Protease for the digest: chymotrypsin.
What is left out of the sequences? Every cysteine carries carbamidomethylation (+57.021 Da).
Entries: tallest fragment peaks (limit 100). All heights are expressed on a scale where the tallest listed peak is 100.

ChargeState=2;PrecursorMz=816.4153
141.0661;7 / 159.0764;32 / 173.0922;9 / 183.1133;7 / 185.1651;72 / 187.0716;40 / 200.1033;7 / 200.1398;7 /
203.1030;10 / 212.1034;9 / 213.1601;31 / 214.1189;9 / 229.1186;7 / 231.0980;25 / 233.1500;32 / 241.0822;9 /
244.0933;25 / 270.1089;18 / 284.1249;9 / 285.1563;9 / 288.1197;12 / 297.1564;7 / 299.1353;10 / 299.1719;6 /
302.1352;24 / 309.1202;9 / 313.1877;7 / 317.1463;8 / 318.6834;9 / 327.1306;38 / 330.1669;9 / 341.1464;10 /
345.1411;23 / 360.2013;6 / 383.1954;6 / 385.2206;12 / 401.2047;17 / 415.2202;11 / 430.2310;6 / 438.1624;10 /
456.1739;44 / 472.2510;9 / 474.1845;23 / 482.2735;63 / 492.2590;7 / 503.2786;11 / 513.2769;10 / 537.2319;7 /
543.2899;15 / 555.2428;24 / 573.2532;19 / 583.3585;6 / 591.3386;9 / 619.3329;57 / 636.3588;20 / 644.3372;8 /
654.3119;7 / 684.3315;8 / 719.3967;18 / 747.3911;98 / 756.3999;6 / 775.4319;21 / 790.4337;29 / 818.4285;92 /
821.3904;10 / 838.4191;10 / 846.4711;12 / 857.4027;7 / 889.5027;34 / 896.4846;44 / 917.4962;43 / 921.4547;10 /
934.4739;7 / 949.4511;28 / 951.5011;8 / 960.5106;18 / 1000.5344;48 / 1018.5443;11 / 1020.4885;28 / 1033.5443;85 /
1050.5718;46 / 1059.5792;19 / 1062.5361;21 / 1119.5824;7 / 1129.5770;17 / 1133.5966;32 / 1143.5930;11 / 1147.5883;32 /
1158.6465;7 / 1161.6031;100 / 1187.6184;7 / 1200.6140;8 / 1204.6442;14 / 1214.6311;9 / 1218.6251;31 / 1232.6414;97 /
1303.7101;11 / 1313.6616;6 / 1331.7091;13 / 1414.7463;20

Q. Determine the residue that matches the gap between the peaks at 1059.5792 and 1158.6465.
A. Subtraction gives 99.0673, which matches the residue mass of valine (V) (99.0684).

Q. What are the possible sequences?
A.
  DAGTEVVNAKAGAGSATL - confident

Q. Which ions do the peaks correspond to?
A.
  233.1500 y2
  775.4319 y9
  846.4711 y10
  960.5106 y11
  1059.5792 y12
  1158.6465 y13
  187.0716 b2
  244.0933 b3
  345.1411 b4
  474.1845 b5
  573.2532 b6
  857.4027 b9
  430.2310 y5-18
  472.2510 y11-17(2+)
  327.1306 b4-18
  456.1739 b5-18
  555.2428 b6-18
  654.3119 b7-18
  159.0764 a2
  317.1463 a4

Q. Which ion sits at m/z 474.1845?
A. The ion observed at m/z 474.1845 is b5. It represents the first 5 residues (DAGTE), charge 1+.

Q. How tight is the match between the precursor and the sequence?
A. Expected m/z 816.4154; deviation -0.1 ppm.